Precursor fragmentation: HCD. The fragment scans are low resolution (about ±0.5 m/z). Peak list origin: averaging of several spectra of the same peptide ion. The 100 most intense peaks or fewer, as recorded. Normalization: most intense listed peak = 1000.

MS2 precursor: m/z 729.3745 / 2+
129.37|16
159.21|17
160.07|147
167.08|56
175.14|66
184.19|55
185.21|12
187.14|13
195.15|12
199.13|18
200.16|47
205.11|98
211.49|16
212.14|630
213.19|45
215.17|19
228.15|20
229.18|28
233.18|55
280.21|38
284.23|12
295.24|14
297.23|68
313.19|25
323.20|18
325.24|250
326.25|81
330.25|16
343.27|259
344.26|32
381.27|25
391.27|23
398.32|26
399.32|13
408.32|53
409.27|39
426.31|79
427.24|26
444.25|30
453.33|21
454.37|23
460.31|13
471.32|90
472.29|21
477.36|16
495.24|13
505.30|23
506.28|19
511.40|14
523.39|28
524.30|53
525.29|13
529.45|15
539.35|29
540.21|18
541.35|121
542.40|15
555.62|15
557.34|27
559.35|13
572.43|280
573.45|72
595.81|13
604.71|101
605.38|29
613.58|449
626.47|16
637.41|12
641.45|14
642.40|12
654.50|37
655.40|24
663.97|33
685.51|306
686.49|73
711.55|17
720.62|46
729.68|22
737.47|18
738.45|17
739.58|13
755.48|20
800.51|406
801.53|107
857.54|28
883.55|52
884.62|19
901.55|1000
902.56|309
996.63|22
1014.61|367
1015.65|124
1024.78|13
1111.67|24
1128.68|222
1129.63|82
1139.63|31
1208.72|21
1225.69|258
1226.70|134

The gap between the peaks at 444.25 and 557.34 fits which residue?
Subtraction gives 113.09, which matches the residue mass of leucine or isoleucine (L/I) (113.08).

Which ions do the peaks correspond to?
175.14 is y1+ | 343.27 is y3+ | 471.32 is y4+ | 572.43 is y5+ | 685.51 is y6+ | 800.51 is y7+ | 901.55 is y8+ | 1014.61 is y9+ | 1128.68 is y10+ | 1225.69 is y11+ | 613.58 is y11++ | 663.97 is y12++ | 233.18 is b2+ | 444.25 is b4+ | 557.34 is b5+ | 228.15 is y2-H2O+ | 229.18 is y2-NH3+ | 325.24 is y3-H2O+ | 453.33 is y4-H2O+ | 454.37 is y4-NH3+ | 883.55 is y8-H2O+ | 996.63 is y9-H2O+ | 1111.67 is y10-NH3+ | 1208.72 is y11-NH3+ | 426.31 is b4-H2O+ | 539.35 is b5-H2O+ | 755.48 is b7-H2O+ | 205.11 is a2+ | 720.62 is precursor-H2O++ | 472.29 is y4+ M+1 | 573.45 is y5+ M+1 | 686.49 is y6+ M+1 | 801.53 is y7+ M+1 | 884.62 is y8-H2O+ M+1 | 902.56 is y8+ M+1 | 1015.65 is y9+ M+1 | 1129.63 is y10+ M+1 | 1226.70 is y11+ M+1

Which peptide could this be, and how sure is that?
#1 MTPNITDITQPAR	almost certain